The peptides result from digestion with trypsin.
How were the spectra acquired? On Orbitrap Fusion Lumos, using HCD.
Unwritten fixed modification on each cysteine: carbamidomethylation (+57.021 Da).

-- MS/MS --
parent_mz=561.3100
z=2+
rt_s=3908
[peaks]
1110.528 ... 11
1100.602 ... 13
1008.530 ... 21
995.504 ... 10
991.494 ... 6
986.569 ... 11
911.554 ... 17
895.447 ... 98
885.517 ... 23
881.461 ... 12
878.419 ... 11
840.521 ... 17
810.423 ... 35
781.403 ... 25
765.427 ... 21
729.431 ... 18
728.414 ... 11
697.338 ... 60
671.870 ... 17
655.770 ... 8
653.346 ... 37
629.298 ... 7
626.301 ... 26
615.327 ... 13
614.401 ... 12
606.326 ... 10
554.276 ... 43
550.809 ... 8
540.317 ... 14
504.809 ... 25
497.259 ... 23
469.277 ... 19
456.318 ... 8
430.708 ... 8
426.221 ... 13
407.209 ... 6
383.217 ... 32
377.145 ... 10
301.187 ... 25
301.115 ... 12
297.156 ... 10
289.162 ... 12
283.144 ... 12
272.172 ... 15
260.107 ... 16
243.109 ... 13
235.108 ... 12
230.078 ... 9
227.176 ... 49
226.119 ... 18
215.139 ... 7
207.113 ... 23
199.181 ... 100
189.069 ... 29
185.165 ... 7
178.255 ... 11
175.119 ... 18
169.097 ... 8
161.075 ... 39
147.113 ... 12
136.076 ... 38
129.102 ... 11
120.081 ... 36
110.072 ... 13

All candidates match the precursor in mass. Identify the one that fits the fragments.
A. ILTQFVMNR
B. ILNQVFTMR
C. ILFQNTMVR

Option B: ILNQVFTMR. Looking at matched b and y ions, we get 5 for A, 9 for B and 4 for C.

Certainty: 99%
Annotated peaks:
| m/z | ion |
|---|---|
| 120.081 | immonium F |
| 175.119 | y_1 |
| 199.181 | a_2 |
| 227.176 | b_2 |
| 407.209 | y_3 |
| 469.277 | b_4 |
| 554.276 | y_4 |
| 653.346 | y_5 |
| 781.403 | y_6 |
| 878.419 | y_7-NH3 |
| 895.447 | y_7 |
| 1008.530 | y_8 |
Likely interfering peptide: LIILENTGVDTLKPR, 3+, precursor 561.33. Ions: y_2 272.172, y_5 614.401, y_6 729.431, y_8 885.517, y_9 986.569, y_10 1100.602